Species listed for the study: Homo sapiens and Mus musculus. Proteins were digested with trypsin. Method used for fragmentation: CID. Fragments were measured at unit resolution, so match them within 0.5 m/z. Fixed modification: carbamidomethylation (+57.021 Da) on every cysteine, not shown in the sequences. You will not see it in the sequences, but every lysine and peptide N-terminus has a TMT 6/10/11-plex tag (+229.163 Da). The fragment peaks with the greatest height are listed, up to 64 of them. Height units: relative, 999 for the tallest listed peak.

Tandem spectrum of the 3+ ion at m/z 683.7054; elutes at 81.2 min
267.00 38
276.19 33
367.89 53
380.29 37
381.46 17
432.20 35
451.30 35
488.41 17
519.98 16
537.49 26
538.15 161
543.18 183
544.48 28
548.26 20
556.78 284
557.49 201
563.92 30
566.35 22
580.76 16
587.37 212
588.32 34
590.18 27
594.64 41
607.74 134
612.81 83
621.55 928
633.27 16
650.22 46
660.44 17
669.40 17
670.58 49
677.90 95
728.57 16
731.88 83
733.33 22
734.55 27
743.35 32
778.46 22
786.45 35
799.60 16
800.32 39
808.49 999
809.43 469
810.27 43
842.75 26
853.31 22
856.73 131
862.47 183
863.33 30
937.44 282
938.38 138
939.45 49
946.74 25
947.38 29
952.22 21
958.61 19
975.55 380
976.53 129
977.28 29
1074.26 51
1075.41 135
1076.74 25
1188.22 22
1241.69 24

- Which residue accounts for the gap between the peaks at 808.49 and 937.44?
  With a residue mass of 129.04, glutamate (E) matches the gap of 128.95.

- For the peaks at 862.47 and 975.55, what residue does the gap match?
  Gap of 113.08 observed, consistent with residue mass 113.08 for leucine or isoleucine (L/I).

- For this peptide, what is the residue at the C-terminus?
  R (arginine).

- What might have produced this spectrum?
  {"DLEFQLHEPFLLYR": "confident"}

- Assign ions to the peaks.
  451.30 y3 | 538.15 y8++ | 556.78 b7++ | 587.37 b3 | 588.32 b3 M+1 | 612.81 b8-NH3++ or b8-H2O++ | 621.55 b8++ | 677.90 prec-H2O+++ | 731.88 y11++ | 743.35 b10++ | 808.49 y6 | 809.43 y6 M+1 | 856.73 b12++ | 862.47 b5 | 863.33 b5 M+1 | 937.44 y7 | 938.38 y7 M+1 | 975.55 b6 | 976.53 b6 M+1 | 1241.69 b8

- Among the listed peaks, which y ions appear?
  y3, y6, y7, y8 and y11.

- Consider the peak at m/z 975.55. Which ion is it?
  m/z 975.55, ion b6, the first 6 residues (DLEFQL), charge 1+.

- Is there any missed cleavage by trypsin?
  None present.

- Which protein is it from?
  mRNA-decapping enzyme 1A (DCP1A, Q9NPI6, Homo sapiens), residues 85 to 98 (shared; other genes: 1).